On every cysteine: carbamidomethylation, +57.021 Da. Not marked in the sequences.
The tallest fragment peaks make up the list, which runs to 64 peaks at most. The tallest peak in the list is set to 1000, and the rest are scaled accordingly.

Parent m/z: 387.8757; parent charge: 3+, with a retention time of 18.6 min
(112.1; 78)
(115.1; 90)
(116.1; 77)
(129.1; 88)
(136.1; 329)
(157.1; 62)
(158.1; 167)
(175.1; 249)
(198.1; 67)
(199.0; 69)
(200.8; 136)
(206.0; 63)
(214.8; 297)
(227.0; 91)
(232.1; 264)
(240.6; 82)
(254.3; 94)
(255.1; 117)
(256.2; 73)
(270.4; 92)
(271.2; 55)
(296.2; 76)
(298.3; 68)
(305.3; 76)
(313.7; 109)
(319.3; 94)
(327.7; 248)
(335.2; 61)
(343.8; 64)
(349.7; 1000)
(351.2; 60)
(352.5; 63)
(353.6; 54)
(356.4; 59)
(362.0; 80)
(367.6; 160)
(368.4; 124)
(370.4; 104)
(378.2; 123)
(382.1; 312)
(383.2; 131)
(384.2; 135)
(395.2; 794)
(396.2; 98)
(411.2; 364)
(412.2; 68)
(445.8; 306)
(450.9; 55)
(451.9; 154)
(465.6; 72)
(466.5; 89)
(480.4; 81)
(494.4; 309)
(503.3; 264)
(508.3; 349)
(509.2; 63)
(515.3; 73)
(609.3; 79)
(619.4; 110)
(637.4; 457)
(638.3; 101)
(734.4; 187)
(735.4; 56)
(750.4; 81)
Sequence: DRRPELYGR
Estimated probability: 0.99
Elemental formula: C49H80N18O15
Identified fragments: 136.1 imm Y, 157.1 y1-H2O, 175.1 y1, 198.1 y3++, 214.8 b3++, 232.1 y2, 327.7 b5++, 349.7 y8+++, 367.6 y6++, 378.2 y3-NH3, 382.1 prec-H2O+++, 384.2 b6++, 395.2 y3, 396.2 y3 iso1, 411.2 b3-NH3, 412.2 b3-NH3 iso1, 445.8 y7++, 494.4 b8++, 508.3 y4, 509.2 y4 iso1, 637.4 y5, 638.3 y5 iso1, 734.4 y6, 735.4 y6 iso1

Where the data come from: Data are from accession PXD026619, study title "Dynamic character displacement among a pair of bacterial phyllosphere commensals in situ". Organisms in this study: Rhizobium sp. Leaf68 and Sphingomonas sp. Leaf257. Protein digestion was performed with trypsin. Spectra from Orbitrap Fusion, fragmentation method HCD. Fragment m/z values are accurate only to about 0.5.